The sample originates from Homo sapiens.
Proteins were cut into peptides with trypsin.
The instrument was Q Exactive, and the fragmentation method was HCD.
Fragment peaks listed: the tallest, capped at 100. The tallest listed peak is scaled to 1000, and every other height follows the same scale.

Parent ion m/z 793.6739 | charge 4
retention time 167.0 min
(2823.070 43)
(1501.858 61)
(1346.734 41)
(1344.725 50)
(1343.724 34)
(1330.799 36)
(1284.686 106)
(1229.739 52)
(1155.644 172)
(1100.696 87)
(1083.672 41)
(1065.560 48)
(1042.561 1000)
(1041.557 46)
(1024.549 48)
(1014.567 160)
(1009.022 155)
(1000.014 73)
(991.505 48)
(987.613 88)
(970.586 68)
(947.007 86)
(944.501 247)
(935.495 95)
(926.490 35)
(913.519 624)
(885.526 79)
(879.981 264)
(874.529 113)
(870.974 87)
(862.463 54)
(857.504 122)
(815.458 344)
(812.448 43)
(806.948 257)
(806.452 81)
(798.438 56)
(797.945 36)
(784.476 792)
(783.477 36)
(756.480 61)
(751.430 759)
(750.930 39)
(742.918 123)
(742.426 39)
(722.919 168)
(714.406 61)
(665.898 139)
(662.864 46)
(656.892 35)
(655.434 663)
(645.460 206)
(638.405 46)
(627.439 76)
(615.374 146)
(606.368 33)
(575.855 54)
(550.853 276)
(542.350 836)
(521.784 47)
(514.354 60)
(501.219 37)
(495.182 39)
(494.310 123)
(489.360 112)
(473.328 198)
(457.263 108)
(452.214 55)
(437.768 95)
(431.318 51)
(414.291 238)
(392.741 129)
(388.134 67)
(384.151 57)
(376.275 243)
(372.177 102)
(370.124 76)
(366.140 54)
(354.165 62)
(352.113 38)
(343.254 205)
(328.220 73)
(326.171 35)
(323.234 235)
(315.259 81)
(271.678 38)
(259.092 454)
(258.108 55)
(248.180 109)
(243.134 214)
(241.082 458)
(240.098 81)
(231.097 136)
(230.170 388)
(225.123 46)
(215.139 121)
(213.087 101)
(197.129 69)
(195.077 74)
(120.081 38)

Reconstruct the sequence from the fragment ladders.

The uncharged mass of the precursor at m/z 793.6739 (4+) is 3170.666 Da.

The y series goes from the C-terminus, and its starting value is water plus a proton (19.018):
y1 376.275: +357.257 = K(+229.16)
y2 489.360: +113.085 = L/I
y3 645.460: +156.100 = R
y5 874.529: +229.069 = maybe D + N; order not shown
y6 987.613: +113.084 = L/I
y7 1100.696: +113.083 = L/I
y8 1229.739: +129.043 = E
y9 1330.799: +101.060 = T
y11 1501.858: +171.059 = maybe G + N; order not shown
From the last y ion to the whole peptide (MH+): 1669.82 = residues not identified by this step

b ladder as read from the N-terminus, with a proton (1.007) as the base:
b1 343.254: +342.247 = L/I with the terminal +229.16
b2 414.291: +71.037 = A
b3 542.350: +128.059 = Q
b4 655.434: +113.084 = L/I
b5 784.476: +129.042 = E
b6 913.519: +129.043 = E
b7 1042.561: +129.042 = E
b8 1155.644: +113.083 = L/I
b9 1284.686: +129.042 = E

Between the cleavages of b 1284.686 and y 1501.858, by the precursor mass: 386.14 = residues not identified by this step

Putting the steps together: (+229.16)-LAQLEEELE(386.14 Da)(171.059 Da)TELL(229.069 Da)RLK(+229.16). This is not a full sequence. Read L as L or I.

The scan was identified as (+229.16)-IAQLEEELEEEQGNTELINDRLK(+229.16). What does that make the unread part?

386.14: EEQ, 386.144 by calculation
171.059: GN, 171.064 by calculation
229.069: ND, 229.070 by calculation
Whole peptide: calculated 3170.671 Da, measured 3170.666.

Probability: 0.99
Peak identities: 376.28 -> y1 | 489.36 -> y2 | 645.46 -> y3 | 323.23 -> y3^2+ | 874.53 -> y5 | 437.77 -> y5^2+ | 987.61 -> y6 | 494.31 -> y6^2+ | 1100.70 -> y7 | 550.85 -> y7^2+ | 1229.74 -> y8 | 615.37 -> y8^2+ | 1330.80 -> y9 | 665.90 -> y9^2+ | 722.92 -> y10^2+ | 1501.86 -> y11 | 751.43 -> y11^2+ | 815.46 -> y12^2+ | 879.98 -> y13^2+ | 944.50 -> y14^2+ | 1009.02 -> y15^2+ | 1065.56 -> y16^2+ | 343.25 -> b1 | 414.29 -> b2 | 542.35 -> b3 | 655.43 -> b4 | 784.48 -> b5 | 913.52 -> b6 | 1042.56 -> b7 | 1155.64 -> b8 | 1284.69 -> b9 | 857.50 -> y5-NH3 | 970.59 -> y6-NH3 | 1083.67 -> y7-NH3 | 606.37 -> y8-H2O^2+ | 656.89 -> y9-H2O^2+ | 714.41 -> y10-NH3^2+ | 742.43 -> y11-H2O^2+ | 742.92 -> y11-NH3^2+ | 806.45 -> y12-H2O^2+ | 806.95 -> y12-NH3^2+ | 870.97 -> y13-H2O^2+ | 935.50 -> y14-H2O^2+ | 1000.01 -> y15-H2O^2+ | 638.41 -> b4-NH3 | 1024.55 -> b7-H2O | 315.26 -> a1 | 514.35 -> a3 | 627.44 -> a4 | 756.48 -> a5 | 885.53 -> a6 | 1014.57 -> a7 | 213.09 -> internal TE-H2O | 215.14 -> internal LE-CO | 225.12 -> internal LE-H2O | 231.10 -> internal TE | 240.10 -> internal EQ-H2O | 241.08 -> internal EE-H2O | 243.13 -> internal LE | 258.11 -> internal EQ | 259.09 -> internal EE | 354.17 -> internal LEE-H2O | 370.12 -> internal EEE-H2O | 372.18 -> internal LEE | 388.13 -> internal EEE | 457.26 -> internal TELI | 501.22 -> internal LEEE | 230.17 -> tag ion